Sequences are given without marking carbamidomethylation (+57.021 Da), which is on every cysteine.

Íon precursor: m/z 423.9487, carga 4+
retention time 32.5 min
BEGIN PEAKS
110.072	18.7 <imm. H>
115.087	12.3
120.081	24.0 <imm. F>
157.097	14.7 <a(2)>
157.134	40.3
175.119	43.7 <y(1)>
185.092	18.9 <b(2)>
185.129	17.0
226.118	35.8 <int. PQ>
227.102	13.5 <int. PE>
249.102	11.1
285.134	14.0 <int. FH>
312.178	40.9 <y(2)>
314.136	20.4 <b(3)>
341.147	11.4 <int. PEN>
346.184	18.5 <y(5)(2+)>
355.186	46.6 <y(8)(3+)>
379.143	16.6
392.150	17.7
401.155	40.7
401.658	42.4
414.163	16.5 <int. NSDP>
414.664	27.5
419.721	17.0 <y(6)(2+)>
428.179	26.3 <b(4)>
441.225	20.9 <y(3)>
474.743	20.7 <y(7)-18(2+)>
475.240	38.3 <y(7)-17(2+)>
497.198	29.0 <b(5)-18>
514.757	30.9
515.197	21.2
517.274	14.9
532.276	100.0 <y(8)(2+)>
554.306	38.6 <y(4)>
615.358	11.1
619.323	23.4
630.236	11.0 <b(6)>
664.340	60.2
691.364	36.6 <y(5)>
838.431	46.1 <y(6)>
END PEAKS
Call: SPENSDPQFHLEHR - confident, 99%
Formula: C72H105N23O25
Precursor error: +0.3 ppm
Intensity explained: 65%
Organism: Homo sapiens
Order not shown by the fragments: S1-P2, S5-D6, P7-Q8

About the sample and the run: Biological source: Homo sapiens. Fragmentation: HCD.